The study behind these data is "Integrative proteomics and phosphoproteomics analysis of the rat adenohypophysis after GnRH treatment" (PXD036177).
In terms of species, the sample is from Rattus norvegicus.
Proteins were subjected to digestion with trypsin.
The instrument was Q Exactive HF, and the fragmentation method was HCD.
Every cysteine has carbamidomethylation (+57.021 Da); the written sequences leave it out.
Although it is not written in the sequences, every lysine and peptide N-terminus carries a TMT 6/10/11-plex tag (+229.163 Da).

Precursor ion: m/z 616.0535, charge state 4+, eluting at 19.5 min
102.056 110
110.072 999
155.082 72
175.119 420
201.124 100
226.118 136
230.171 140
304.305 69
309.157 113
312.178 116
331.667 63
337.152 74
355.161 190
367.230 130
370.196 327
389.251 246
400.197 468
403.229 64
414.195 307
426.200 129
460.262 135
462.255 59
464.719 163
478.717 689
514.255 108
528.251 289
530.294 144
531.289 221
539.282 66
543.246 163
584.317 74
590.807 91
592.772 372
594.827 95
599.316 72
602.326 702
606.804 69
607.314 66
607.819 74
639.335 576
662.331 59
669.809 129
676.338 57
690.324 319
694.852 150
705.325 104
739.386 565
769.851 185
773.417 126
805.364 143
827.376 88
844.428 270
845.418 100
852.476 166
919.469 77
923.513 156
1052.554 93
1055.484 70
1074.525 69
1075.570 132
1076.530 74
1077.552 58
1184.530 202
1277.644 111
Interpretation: HYCHEVEPGAEALHAQVER
Probability: 99%
Alternatives: n/a
Mods: only the fixed ones
Chemical formula: C103[13C]4H162N31[15N]O33S
Monoisotopic mass: 2460.1807 Da
Bonds covered: 17 of 18
Taxon: Rattus norvegicus
Residues whose order the peaks leave open: V17-E18
Identified fragments:
imm(E) 102.056
imm(H) 110.072
int. PG 155.082
y1 175.119
int. PGA 226.118
tag ion 230.171
int. EPGA 355.161
b1 367.230
y6^2+ 370.196
y3 403.229
b4^2+ 414.195
int. PGAEA 426.200
y8^2+ 462.255
b5^2+ 478.717
b6^2+ 528.251
b2 530.294
y4 531.289
int. PGAEAL 539.282
y5-H2O 584.317
y11^2+ 590.807
b7^2+ 592.772
y5 602.326
y12^2+ 639.335
a3 662.331
b9^2+ 669.809
b3 690.324
y13-H2O^2+ 694.852
b10^2+ 705.325
y6 739.386
b11^2+ 769.851
b12^2+ 805.364
b4 827.376
y7 852.476
y8 923.513
y9 1052.554
b6 1055.484
b7 1184.530